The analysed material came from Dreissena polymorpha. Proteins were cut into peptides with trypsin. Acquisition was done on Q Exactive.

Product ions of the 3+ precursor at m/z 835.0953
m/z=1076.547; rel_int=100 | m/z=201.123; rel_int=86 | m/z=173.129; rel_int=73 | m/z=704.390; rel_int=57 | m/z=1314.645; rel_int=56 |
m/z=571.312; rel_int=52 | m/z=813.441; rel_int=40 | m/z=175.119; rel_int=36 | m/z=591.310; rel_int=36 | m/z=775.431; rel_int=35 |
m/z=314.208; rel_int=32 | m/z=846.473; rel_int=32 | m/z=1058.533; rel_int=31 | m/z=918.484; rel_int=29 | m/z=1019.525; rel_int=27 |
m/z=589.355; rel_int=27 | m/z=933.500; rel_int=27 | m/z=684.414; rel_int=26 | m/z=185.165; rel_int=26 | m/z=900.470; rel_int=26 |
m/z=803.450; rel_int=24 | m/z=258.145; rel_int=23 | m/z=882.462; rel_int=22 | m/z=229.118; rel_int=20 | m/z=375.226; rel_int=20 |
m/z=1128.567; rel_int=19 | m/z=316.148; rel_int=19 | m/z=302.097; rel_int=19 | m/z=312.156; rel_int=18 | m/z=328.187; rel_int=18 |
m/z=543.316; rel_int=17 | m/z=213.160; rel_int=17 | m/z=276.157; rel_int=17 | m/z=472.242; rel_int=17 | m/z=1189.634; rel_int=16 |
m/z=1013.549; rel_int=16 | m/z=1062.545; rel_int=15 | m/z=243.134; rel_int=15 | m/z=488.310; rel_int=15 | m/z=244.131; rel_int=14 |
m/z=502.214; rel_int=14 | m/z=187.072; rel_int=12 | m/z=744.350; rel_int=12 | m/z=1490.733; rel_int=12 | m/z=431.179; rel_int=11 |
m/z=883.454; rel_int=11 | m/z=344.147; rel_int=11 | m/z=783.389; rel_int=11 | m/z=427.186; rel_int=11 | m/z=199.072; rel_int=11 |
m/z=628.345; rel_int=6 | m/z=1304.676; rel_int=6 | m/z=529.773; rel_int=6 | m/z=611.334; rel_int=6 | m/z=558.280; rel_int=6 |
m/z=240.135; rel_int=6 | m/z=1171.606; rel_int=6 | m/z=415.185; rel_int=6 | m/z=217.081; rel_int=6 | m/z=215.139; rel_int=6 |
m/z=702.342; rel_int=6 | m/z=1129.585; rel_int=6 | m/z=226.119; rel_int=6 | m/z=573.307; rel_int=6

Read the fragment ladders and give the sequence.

Given a precursor m/z of 835.0953 and a charge of 3+, the neutral mass equals 2502.264 Da.

The y ions, taken from the C-terminus, build up from water plus a proton (19.018):
y2 276.157: +257.139 = a gap that may be E + K, or R + T (this step gives no order)
y3 375.226: +99.069 = V
y4 488.310: +113.084 = L/I
y5 589.355: +101.045 = T
y6 704.390: +115.035 = D
y7 803.450: +99.060 = V
y8 918.484: +115.034 = D
y9 1019.525: +101.041 = T
y10 1076.547: +57.022 = G
y11 1189.634: +113.087 = L/I
y12 1304.676: +115.042 = D
y14 1490.733: +186.057 = a gap that may be A + D, or E + G (this step gives no order)
Difference between MH+ and the last y ion: 1012.54 = a gap of unknown composition

In the b series, reading runs from the N-terminus and begins at a proton (1.007):
b2 244.131: +243.124 = a gap that may be D + K, or R + S (this step gives no order)
b4 472.242: +228.111 = a gap that may be D + L/I, or E + V, or M + P (this step gives no order)
b5 571.312: +99.070 = V
b7 813.441: +242.129 = a gap that may be E + L/I, or K + N (this step gives no order)
b8 900.470: +87.029 = S
b9 1013.549: +113.079 = L/I
b10 1128.567: +115.018 = D
b(n) 1314.645: +186.078 = a gap that may be W, or A + D, or E + G (this step gives no order)

Joining the ladders at b 1128.567 and y 1304.676: 71.04 = A

These steps get as far as {243.124}{228.111}V{242.129}SLDADLGTDVDTLV{257.139}, leaving the gaps open. Leu and Ile weigh the same, so both are written L.

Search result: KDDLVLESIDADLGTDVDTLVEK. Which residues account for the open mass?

- KD: calculated 243.122, observed 243.124
- DL: calculated 228.111, observed 228.111
- LE: calculated 242.127, observed 242.129
- EK: calculated 257.138, observed 257.139
Peptide mass: 2502.259 Da (calculated).

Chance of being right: 99%
Marked peaks: 173.129 is internal SI-CO; 185.165 is internal LV-CO; 187.072 is internal DA; 199.072 is internal ES-H2O; 201.123 is internal SI; 213.160 is internal LV; 215.139 is internal TL; 217.081 is internal ES; 226.119 is b2-H2O; 229.118 is internal DL; 243.134 is internal LE; 244.131 is b2; 258.145 is y2-H2O; 276.157 is y2; 302.097 is internal DAD; 314.208 is internal TLV; 328.187 is internal DLV; 344.147 is internal DDL; 375.226 is y3; 415.185 is internal IDAD; 431.179 is internal TDVD; 472.242 is b4; 488.310 is y4; 529.773 is y10-H2O^2; 543.316 is a5; 571.312 is b5; 589.355 is y5; 591.310 is b11-H2O^2; 704.390 is y6; 803.450 is y7; 813.441 is b7; 882.462 is b8-H2O; 883.454 is b8-NH3; 900.470 is b8; 918.484 is y8; 1013.549 is b9; 1019.525 is y9; 1058.533 is y10-H2O; 1076.547 is y10; 1128.567 is b10; 1171.606 is y11-H2O; 1189.634 is y11; 1304.676 is y12; 1314.645 is b12; 1490.733 is y14